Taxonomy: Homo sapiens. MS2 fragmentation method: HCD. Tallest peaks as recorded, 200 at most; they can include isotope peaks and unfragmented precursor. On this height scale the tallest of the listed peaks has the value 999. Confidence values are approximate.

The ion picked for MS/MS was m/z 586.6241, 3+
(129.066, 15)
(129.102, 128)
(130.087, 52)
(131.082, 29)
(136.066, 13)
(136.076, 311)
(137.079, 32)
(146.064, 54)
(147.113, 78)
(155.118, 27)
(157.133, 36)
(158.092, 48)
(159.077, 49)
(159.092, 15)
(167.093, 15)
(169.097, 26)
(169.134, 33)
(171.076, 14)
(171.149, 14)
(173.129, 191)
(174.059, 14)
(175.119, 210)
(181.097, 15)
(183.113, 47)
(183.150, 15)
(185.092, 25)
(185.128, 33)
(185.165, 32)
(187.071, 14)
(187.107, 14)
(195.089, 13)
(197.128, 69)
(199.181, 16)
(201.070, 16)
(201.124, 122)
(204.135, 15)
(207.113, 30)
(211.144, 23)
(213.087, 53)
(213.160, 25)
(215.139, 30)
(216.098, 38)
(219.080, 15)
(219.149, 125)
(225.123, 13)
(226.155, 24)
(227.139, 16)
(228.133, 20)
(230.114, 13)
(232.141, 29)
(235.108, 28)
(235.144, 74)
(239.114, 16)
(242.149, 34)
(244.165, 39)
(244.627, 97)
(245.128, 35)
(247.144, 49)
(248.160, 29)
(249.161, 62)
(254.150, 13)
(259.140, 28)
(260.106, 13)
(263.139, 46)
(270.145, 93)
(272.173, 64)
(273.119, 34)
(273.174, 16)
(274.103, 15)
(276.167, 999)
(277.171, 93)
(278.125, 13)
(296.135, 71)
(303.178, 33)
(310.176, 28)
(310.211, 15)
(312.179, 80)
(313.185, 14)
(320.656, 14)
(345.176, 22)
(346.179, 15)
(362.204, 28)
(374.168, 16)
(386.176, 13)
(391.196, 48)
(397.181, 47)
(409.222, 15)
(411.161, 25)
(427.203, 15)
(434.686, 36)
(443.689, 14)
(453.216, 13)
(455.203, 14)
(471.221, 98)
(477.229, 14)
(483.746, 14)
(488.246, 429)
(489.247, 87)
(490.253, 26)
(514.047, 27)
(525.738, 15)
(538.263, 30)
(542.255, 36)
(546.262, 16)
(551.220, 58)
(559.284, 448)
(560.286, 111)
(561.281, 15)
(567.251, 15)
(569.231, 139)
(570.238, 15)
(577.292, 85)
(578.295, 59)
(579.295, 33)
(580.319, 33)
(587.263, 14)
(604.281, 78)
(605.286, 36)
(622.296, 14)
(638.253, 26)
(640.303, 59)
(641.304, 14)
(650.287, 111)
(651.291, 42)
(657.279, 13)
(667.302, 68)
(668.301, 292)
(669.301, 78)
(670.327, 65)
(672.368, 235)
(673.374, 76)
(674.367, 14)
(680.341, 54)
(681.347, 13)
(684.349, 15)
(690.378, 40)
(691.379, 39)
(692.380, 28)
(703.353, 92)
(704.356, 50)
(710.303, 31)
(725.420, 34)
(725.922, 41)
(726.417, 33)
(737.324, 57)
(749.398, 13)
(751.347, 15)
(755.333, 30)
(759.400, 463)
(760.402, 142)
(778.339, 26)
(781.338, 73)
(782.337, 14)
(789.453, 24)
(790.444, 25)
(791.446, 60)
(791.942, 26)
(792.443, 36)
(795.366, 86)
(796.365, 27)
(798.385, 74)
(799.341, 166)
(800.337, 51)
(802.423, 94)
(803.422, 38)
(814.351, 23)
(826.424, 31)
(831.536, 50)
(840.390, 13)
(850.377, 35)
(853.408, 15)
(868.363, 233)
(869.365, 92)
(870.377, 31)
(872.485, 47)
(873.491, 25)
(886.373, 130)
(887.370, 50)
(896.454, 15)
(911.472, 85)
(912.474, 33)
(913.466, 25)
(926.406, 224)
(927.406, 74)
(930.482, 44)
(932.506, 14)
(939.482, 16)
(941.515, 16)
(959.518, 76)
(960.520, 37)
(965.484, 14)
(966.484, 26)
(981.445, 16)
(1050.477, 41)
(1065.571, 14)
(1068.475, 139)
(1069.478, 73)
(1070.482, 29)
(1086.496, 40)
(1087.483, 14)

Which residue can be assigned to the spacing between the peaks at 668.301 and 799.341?
The distance between the peaks is 131.040, which fits the residue mass of methionine (M), 131.040.

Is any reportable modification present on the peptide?
No modifications to list.

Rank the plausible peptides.
* TGHTGDVMSLSLAPDTR (prob. 0.99)

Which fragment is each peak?
131.08 [a2]; 157.13 [int. LA-CO]; 158.09 [y1-NH3]; 159.08 [b2]; 167.09 [int. GH-CO]; 169.10 [int. AP]; 173.13 [int. SL-CO]; 175.12 [y1]; 183.11 [int. SL-H2O]; 185.09 [int. PD-CO]; 185.13 [int. LA]; 195.09 [int. GH]; 201.07 [int. MS-H2O]; 201.12 [int. SL]; 213.09 [int. PD]; 219.08 [int. MS]; 239.11 [int. HT]; 244.63 [y4^2]; 245.13 [y4^2 isotope]; 259.14 [y2-NH3]; 274.10 [int. TGD]; 276.17 [y2]; 277.17 [y2 isotope]; 278.13 [b3-H2O]; 296.14 [b3]; 374.17 [y3-NH3]; 391.20 [y3]; 397.18 [b4]; 411.16 [int. HTGD]; 434.69 [b9-H2O^2]; 443.69 [b9^2]; 471.22 [y4-NH3]; 488.25 [y4]; 489.25 [y4 isotope]; 490.25 [y4 2nd isotope]; 542.26 [y5-NH3]; 551.22 [b6-H2O]; 559.28 [y5]; 560.29 [y5 isotope]; 569.23 [b6]; 570.24 [b6 isotope]; 640.30 [a7]; 641.30 [a7 isotope]; 650.29 [b7-H2O]; 651.29 [b7-H2O isotope]; 668.30 [b7]; 669.30 [b7 isotope]; 672.37 [y6]; 673.37 [y6 isotope]; 759.40 [y7]; 760.40 [y7 isotope]; 781.34 [b8-H2O]; 782.34 [b8-H2O isotope]; 799.34 [b8]; 868.36 [b9-H2O]; 869.37 [b9-H2O isotope]; 872.49 [y8]; 873.49 [y8 isotope]; 886.37 [b9]; 887.37 [b9 isotope]; 959.52 [y9]; 960.52 [y9 isotope]; 981.45 [b10-H2O]; 1068.48 [b11-H2O]; 1069.48 [b11-H2O isotope]; 1070.48 [b11-H2O 2nd isotope]; 1086.50 [b11]

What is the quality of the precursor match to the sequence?
Theoretical m/z = 586.6211, thus error = +5.2 ppm.

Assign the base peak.
Ion: y2. m/z: 276.167. Corresponds to the last 2 residues (TR), charge 1+.

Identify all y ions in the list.
y1, y2, y3, y4, y5, y6, y7, y8 and y9.